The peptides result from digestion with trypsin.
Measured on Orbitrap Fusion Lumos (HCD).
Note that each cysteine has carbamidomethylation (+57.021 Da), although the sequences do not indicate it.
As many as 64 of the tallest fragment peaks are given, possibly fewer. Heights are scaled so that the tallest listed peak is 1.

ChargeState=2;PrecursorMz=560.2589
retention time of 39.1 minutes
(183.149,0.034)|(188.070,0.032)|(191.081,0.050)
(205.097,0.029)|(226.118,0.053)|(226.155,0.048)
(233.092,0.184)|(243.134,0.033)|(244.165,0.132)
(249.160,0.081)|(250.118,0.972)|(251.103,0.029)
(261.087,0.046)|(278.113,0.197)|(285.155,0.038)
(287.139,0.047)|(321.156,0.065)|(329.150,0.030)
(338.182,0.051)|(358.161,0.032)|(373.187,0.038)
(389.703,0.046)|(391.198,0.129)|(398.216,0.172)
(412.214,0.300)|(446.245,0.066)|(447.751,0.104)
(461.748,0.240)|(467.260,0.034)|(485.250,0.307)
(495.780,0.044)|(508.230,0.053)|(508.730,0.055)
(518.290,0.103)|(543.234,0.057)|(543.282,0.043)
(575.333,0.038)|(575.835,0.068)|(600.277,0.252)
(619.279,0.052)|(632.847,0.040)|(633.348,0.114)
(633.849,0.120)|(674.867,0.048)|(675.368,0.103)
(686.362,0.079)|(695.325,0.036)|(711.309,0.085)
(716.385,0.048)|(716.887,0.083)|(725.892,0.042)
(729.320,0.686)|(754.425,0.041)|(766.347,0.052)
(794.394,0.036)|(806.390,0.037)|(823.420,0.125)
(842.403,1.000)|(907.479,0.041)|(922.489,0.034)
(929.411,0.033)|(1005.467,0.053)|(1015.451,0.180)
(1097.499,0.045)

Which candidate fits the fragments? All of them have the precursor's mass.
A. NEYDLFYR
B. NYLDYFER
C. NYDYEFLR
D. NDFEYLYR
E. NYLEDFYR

Choice E, NYLEDFYR. Matched b and y ions: 3 for A, 5 for B, 3 for C, 2 for D and 8 for E.

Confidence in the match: very strong, 99%
Peak labels:
842.403  y6
250.118  a2
729.320  y5
485.250  y3
600.277  y4
278.113  b2
391.198  b3
711.309  y5-H2O
321.156  y2-NH3
1005.467  y7
338.182  y2
261.087  b2-NH3
373.187  b3-H2O
243.134  internal-LE
358.161  internal-LED